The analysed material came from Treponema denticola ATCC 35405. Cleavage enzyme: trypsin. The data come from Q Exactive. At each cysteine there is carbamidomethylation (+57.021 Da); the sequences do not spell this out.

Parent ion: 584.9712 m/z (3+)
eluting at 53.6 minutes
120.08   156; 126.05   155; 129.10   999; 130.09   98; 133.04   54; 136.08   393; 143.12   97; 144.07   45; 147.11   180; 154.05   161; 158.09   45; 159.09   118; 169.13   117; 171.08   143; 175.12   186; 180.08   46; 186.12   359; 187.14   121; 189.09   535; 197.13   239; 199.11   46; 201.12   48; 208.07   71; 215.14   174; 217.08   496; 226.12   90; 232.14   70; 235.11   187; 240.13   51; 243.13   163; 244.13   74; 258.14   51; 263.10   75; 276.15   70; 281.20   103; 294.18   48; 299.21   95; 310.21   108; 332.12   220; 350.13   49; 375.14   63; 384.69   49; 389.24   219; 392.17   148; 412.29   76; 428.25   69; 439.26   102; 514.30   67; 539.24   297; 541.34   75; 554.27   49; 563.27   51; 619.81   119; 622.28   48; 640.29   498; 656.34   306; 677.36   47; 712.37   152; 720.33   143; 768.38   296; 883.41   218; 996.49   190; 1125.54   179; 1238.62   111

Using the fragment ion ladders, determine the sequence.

The uncharged mass of the precursor at m/z 584.9712 (3+) is 1751.892 Da.

The y ladder begins at 19.018 (water plus a proton) and is read from the C-terminus:
y1 175.12: +156.10 = R
y2 232.14: +57.02 = G
y3 392.17: +160.03 = C(+57.02)
y4 539.24: +147.07 = F
y5 640.29: +101.05 = T
y6 768.38: +128.09 = K
y7 883.41: +115.03 = D
y8 996.49: +113.08 = L/I
y9 1125.54: +129.05 = E
y10 1238.62: +113.08 = L/I
Interval from the last y ion to the full peptide (MH+): 514.28 = an unresolved gap

Combined: <514.28>LELDKTFCGR. These steps give only the mass of each gap. L = Leu or Ile.

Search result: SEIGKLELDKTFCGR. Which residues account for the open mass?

SEIGK accounts for the 514.28 gap (calc. 514.275).
Its calculated mass is 1751.888 Da, and the precursor gives 1751.892.

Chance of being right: 0.99
Interpreted peaks:
imm. F	120.08
imm. C(cam)	133.04
y1-NH3	158.09
y1	175.12
a2	189.09
b2	217.08
y2	232.14
b5 2+	258.14
IGK internal	299.21
y3-NH3	375.14
y6 2+	384.69
y3	392.17
IGKL internal	412.29
EIGK internal	428.25
y4	539.24
y9-H2O 2+	554.27
y9 2+	563.27
y10 2+	619.81
y5-H2O	622.28
y5	640.29
y12 2+	712.37
y6	768.38
y7	883.41
y8	996.49
y9	1125.54
y10	1238.62